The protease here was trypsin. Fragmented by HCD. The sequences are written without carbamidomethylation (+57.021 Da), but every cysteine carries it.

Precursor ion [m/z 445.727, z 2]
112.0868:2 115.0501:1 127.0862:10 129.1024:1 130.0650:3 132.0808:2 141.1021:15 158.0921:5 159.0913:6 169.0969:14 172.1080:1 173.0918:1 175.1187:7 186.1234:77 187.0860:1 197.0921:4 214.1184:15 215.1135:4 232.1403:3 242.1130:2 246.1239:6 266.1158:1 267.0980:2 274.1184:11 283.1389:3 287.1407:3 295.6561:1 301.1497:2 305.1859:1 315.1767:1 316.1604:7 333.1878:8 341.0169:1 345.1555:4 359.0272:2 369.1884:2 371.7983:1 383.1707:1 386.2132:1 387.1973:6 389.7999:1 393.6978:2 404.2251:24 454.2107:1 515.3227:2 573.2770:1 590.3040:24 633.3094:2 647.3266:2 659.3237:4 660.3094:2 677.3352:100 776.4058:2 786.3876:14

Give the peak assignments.
y1 +R (175.1187); y2 +G (232.1403); y3 +T (333.1878); y4 +A (404.2251); y5 +W (590.3040); y5²⁺ (295.6561); y6 +S (677.3352); y7 +V (776.4058); b2 +NV (214.1184); b3 +S (301.1497); y1-NH3 (158.0921); y2-NH3 (215.1135); y3-H2O (315.1767); y3-NH3 (316.1604); y4-H2O (386.2132); y4-NH3 (387.1973); y5-NH3 (573.2770); y5-NH3²⁺ (287.1407); y6-NH3 (660.3094); b2-NH3 (197.0921); b3-H2O (283.1389); a2 (186.1234); internal AT (173.0918); internal SW-CO (246.1239); internal SW (274.1184); internal SWA (345.1555); R-NH3 immonium (112.0868); W immonium (159.0913)

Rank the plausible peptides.
NVSWATGR (99%)

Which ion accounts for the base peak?
What appears at m/z 677.3352 is y6, namely the last 6 residues (SWATGR), charge 1+.

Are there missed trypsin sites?
No missed sites.